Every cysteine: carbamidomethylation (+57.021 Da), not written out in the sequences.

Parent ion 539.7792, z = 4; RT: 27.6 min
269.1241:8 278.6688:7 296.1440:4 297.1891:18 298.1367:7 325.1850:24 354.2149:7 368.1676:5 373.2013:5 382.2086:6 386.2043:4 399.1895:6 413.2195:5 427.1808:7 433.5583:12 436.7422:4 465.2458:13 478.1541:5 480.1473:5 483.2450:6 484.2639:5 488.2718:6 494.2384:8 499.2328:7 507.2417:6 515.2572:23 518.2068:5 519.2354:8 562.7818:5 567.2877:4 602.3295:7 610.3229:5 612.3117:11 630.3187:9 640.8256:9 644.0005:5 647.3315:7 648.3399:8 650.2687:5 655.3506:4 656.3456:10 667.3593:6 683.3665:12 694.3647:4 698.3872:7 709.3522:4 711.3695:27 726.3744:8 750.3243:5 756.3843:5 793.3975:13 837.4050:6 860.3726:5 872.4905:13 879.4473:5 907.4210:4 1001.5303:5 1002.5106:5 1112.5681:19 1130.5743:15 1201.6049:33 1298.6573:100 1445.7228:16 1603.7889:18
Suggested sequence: VEPGGLGTFPAEEPKKDDAAK (99%)
Formula: C95H150N24O33; Precursor error: +3.7 ppm; Explained intensity: 56%; Backbone bonds with an ion: 10 of 20; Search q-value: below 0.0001; Species: Caulobacter vibrioides
Matched peaks: 298.1367 internal-PAE, 325.1850 internal-PGGL, 382.2086 internal-PGGLG, 386.2043 y_4-H2O, 427.1808 internal-PAEE, 433.5583 y_12+++, 436.7422 y_8++, 519.2354 y_5, 610.3229 b_7, 630.3187 y_6-NH3, 640.8256 y_12-H2O++, 647.3315 y_6, 711.3695 b_8, 793.3975 y_15-H2O++, 872.4905 y_8, 1001.5303 y_9, 1112.5681 y_10-H2O, 1130.5743 y_10, 1201.6049 y_11, 1298.6573 y_12, 1445.7228 y_13, 1603.7889 y_15

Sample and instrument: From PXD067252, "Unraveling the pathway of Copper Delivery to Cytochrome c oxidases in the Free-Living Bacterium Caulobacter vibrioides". The sample derives from Caulobacter vibrioides NA1000. Recorded for this sample: strain: NA1000; material: whole cells. The protein sample was treated with trypsin for digestion. Spectra were acquired on timsTOF Pro.